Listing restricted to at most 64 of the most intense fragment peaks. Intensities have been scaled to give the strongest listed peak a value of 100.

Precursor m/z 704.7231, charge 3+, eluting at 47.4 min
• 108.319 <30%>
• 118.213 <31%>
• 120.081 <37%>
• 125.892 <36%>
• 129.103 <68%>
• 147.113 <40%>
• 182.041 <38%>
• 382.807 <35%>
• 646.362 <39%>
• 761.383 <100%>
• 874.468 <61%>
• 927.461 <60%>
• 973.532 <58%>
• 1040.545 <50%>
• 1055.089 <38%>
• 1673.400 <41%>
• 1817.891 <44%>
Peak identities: 761.383 y(7); 874.468 y(8); 927.461 b(9); 973.532 y(9); 1040.545 b(10); 120.081 imm(F)
Likeliest peptide: KAEPAPDFALVVLDATGLER [probable, 90%]
Modifications: none
Chemical formula: C95H154N24O30
Monoisotopic mass: 2111.1263 Da
Precursor error: +10.0 ppm
Intensity explained: 46%
Bond coverage: 5 of 19
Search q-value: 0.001
Protein match: Histidine--tRNA ligase (hisS, A0A4P6HG61)
Residues: 318-337

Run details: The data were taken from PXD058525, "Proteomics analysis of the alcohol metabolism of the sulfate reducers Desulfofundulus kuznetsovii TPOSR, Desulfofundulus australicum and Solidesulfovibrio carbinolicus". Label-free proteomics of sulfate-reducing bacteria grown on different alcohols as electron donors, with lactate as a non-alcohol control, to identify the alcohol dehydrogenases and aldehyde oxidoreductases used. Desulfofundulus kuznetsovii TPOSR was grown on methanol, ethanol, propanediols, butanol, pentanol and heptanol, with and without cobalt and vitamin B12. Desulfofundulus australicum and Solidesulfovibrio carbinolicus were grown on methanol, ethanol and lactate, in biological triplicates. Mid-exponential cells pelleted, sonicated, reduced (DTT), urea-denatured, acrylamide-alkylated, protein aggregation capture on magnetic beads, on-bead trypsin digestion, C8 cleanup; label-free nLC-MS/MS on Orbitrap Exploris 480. Proteins were digested with trypsin. Acquired on Orbitrap Exploris 480 with HCD.